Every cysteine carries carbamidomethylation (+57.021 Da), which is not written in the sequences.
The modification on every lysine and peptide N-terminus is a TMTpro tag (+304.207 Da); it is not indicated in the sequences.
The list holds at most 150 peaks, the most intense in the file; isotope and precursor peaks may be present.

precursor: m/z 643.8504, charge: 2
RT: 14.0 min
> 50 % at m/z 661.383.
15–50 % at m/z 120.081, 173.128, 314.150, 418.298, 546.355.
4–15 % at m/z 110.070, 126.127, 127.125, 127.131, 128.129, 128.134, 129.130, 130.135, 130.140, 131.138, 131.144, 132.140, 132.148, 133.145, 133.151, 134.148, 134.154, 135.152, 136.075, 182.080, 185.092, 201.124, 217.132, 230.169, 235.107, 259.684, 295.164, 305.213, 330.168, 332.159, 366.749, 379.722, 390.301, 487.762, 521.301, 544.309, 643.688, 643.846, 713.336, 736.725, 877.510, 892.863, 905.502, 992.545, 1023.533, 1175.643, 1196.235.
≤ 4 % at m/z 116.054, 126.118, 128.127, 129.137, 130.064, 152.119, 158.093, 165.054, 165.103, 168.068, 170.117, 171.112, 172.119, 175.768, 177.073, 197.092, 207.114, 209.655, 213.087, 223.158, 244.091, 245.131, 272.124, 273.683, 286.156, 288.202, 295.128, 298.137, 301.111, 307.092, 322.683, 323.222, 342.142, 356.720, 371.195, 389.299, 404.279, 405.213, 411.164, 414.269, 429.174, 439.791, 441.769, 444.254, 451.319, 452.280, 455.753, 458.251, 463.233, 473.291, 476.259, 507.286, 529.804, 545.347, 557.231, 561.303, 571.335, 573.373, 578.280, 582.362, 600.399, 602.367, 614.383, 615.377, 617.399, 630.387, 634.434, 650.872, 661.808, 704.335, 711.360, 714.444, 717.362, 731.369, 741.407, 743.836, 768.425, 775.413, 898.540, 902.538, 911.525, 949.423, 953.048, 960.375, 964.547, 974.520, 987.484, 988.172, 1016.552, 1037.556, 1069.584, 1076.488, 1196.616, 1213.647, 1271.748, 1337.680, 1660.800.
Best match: LQDPFSLY (near certain, 98%)
Calculated monoisotopic mass: 1285.6879 Da | Precursor error: -1.3 ppm | Intensity explained: 57% | Bond coverage: 6 of 7 | Peptide ends: one end was not made by the enzyme
Fragment annotation:
* 182.080 = y1
* 295.164 = y2
* 418.298 = b1
* 546.355 = b2
* 661.383 = b3
* 905.502 = b5
* 741.407 = b4-NH3
* 974.520 = b6-H2O
* 390.301 = a1
* 877.510 = a5
* 643.846 = precursor^2+
* 314.150 = int. PFS-H2O
* 332.159 = int. PFS
* 120.081 = imm F
* 136.075 = imm Y
* 305.213 = tag ion
* 126.118 = reporter ion
* 126.127 = reporter ion
* 127.125 = reporter ion
* 127.131 = reporter ion
* 128.127 = reporter ion
* 128.129 = reporter ion
* 128.134 = reporter ion
* 129.130 = reporter ion
* 129.137 = reporter ion
* 130.135 = reporter ion
* 130.140 = reporter ion
* 131.138 = reporter ion
* 131.144 = reporter ion
* 132.140 = reporter ion
* 132.148 = reporter ion
* 133.145 = reporter ion
* 133.151 = reporter ion
* 134.148 = reporter ion
* 134.154 = reporter ion
* 135.152 = reporter ion

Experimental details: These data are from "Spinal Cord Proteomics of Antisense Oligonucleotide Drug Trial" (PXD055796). Source species: Homo sapiens. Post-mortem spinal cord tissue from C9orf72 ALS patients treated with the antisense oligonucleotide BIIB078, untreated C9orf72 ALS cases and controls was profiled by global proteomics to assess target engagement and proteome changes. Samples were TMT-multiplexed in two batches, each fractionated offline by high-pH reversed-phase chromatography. Recorded for this sample: run type: fraction series; material: spinal cord tissue; extract: high-pH reversed-phase peptide fraction; fraction: 86. Enzyme: trypsin. Measured on Orbitrap Astral (HCD).